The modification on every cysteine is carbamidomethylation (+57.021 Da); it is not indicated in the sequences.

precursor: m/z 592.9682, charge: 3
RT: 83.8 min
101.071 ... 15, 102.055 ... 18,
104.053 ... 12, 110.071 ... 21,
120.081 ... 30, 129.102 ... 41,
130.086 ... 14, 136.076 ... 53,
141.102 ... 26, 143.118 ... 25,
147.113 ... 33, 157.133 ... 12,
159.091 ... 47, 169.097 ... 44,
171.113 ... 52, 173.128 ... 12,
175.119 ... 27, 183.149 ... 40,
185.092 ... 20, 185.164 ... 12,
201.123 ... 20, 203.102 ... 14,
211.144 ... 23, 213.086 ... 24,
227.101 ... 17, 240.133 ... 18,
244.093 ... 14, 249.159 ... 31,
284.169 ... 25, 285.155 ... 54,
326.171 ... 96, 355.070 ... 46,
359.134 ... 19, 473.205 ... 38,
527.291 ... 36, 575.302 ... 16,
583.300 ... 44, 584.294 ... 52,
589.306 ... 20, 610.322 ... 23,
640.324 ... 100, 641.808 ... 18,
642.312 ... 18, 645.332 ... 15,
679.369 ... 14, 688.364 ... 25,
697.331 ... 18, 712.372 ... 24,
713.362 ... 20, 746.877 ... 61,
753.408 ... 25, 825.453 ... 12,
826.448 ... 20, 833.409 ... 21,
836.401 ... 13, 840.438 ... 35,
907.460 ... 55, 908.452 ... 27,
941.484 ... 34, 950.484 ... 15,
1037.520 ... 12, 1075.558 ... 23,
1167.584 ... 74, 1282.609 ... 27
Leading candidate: LGNPLDPETSLGPMAHK (firm)
Theoretical neutral mass: 1775.8876 Da; Precursor error: -2.7 ppm; Explained intensity: 48%; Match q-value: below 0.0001; Observed mass: 1775.883 Da
Fragment annotation: Imm-E (102.055) | Imm-M (104.053) | Imm-H (110.071) | y1-18 (129.102) | y1-17 (130.086) | a2 (143.118) | y1 (147.113) | b2 (171.113) | y2 (284.169) | b3 (285.155) | internal PLD (326.171) | y5 (583.300) | y11(2+) (584.294) | b6 (610.322) | y6 (640.324) | y12(2+) (641.808) | y12(2+) iso1 (642.312) | y14(2+) (746.877) | y7 (753.408) | y8 (840.438) | y9 (941.484) | y11 (1167.584) | y12 (1282.609)

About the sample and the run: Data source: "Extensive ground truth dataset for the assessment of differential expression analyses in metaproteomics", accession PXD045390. Protease used: trypsin. Spectra were recorded on Orbitrap Exploris 480 using HCD fragmentation.